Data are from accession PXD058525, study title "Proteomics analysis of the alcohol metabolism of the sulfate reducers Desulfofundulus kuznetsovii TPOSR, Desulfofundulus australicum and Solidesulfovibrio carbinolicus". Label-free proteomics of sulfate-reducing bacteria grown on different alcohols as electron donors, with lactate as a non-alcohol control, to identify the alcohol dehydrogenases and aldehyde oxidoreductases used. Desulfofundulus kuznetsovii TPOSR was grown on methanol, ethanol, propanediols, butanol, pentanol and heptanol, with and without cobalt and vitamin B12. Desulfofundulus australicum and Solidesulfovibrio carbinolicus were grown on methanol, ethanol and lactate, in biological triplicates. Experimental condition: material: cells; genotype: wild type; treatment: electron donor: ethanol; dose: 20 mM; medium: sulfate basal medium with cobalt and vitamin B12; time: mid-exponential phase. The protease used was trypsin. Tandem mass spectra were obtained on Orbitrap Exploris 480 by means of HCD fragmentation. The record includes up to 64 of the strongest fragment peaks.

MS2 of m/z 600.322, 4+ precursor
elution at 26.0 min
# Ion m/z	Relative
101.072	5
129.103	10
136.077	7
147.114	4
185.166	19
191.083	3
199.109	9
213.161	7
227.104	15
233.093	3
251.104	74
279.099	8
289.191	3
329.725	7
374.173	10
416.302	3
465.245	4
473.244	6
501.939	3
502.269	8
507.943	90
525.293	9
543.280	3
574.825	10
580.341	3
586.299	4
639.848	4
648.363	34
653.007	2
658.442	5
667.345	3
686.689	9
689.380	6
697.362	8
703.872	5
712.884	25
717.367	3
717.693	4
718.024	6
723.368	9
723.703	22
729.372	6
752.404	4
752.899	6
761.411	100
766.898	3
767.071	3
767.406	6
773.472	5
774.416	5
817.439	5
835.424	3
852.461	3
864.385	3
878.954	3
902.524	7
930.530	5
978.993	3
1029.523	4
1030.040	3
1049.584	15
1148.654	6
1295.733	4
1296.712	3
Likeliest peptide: VLQTSLSHEDETKLQTALDAAK [fairly high]
Modified residues: none
Formula: C102H172N28O38
Theoretical neutral mass: 2397.2387 Da
Intensity explained: 17%
Cleavages seen: 13 of 21
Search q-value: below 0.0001
Peak annotations:
* 101.072 = imm. Q
* 129.103 = y1-H2O
* 147.114 = y1
* 185.166 = a2
* 213.161 = b2
* 289.191 = y3
* 580.341 = y11++
* 586.299 = y16+++
* 653.007 = y18+++
* 686.689 = y19+++
* 689.380 = y7
* 729.372 = y20+++
* 766.898 = y14++
* 767.071 = y21+++
* 767.406 = y21+++ iso1
* 817.439 = y8
* 835.424 = y15++
* 878.954 = y16++
* 930.530 = y9
* 978.993 = y18++
* 1029.523 = y19++
Another precursor seems to contribute: DYPEFVFEDNKIRK/3 at m/z 600.64, with b2 279.099, y3 416.302, y5 658.442, y6 773.472, y8 1049.584, y9 1148.654